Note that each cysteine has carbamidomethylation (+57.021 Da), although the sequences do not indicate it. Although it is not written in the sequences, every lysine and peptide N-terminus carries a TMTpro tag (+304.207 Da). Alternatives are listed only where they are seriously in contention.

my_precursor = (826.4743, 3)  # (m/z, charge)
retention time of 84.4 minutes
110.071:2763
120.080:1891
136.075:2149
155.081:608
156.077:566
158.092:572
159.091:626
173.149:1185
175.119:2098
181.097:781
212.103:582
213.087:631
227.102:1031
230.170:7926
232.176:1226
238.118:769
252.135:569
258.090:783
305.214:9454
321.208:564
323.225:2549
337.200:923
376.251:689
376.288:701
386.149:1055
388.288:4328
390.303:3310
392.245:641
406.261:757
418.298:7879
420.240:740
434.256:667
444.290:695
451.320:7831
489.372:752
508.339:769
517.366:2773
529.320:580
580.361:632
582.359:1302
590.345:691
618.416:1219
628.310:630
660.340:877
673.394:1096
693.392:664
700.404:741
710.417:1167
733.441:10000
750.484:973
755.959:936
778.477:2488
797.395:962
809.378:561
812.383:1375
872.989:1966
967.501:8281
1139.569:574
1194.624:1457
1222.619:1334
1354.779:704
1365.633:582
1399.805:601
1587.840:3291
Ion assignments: 451.320 is y1 +K, 582.359 is y2 +M, 710.417 is y3 +Q, 967.501 is y5 +PC, 1399.805 is y6 +K, 700.404 is y6 2+, 872.989 is y9 2+ +PTF, 418.298 is b1 +L, 517.366 is b2 +V, 618.416 is b3 +T, 733.441 is b4 +D, 755.959 is b8 2+, 693.392 is y3-NH3, 390.303 is a1, 489.372 is a2, 213.087 is internal DP, 258.090 is internal PC, 386.149 is internal PCQ, 778.477 is internal PTFK, 120.080 is F immonium, 305.214 is whole tag
Peptide matches: {"LVTDPTFKPCQMK": "almost certain"}
Modified residues: only the fixed ones; Elemental formula: C93[13C]21H188N20[15N]6O29S2; Theoretical neutral mass: 2476.4004 Da; Backbone bonds with an ion: 9 of 12; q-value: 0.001; Protein's organism: Mus musculus; Stretches of unproven order: P5-F7, P9-C10

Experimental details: Biological source: Mus musculus. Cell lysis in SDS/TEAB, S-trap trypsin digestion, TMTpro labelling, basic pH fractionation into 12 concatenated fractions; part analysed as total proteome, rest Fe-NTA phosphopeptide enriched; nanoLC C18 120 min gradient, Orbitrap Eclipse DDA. Experimental condition: material: chondrocytes; extract: total protein (unenriched); fraction: 07. Protein digestion was performed with trypsin.